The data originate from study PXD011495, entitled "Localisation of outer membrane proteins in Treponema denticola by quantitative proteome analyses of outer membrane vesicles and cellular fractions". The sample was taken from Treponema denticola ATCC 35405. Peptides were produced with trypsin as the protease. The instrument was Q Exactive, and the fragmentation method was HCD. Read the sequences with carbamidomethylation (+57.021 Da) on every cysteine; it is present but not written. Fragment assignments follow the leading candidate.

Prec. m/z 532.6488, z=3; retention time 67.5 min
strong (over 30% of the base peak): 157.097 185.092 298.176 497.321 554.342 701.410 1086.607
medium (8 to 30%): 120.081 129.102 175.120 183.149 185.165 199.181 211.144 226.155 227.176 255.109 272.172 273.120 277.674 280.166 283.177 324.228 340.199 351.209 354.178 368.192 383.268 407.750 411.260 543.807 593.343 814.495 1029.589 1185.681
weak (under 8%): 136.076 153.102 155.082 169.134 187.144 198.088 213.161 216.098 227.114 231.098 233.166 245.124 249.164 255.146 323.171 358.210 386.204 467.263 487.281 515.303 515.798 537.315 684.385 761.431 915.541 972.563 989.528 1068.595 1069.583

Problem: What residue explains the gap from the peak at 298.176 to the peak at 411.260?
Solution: Peak-to-peak difference 113.084; matches leucine or isoleucine (L/I), residue mass 113.084.

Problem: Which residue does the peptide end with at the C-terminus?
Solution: Arginine, R.

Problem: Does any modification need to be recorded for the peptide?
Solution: No, none.

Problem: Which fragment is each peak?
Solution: {"y6": 701.410, "y5": 554.342, "b3": 298.176, "y11": 1086.607, "a2": 157.097, "b2": 185.092, "y4": 497.321, "LV-CO internal": 185.165, "y2": 272.172, "PL internal": 211.144, "y7": 814.495, "PL-CO internal": 183.149, "Imm-F": 120.081, "y11²⁺": 543.807, "b3-H2O": 280.166, "LL-CO internal": 199.181, "GGGT internal": 273.120, "PK internal": 226.155, "y6²⁺": 351.209, "b4": 411.260, "LL internal": 227.176, "GPK internal": 283.177, "y10": 1029.589, "y12": 1185.681, "PLL internal": 324.228, "y12²⁺": 593.343, "y7²⁺": 407.750, "y1": 175.120, "y5²⁺": 277.674, "a4": 383.268, "y6-NH3": 684.385, "y2-NH3": 255.146, "y9": 972.563, "y5-NH3": 537.315, "y8": 915.541, "LV internal": 213.161, "y11-NH3": 1069.583, "GGT-H2O internal": 198.088, "GGT internal": 216.098, "y4²⁺": 249.164, "GP internal": 155.082, "y11-H2O": 1068.595}

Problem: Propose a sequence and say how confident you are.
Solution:
- SPLLVGGGTIFGPKPR (firm)

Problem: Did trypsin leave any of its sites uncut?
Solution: No missed cleavages.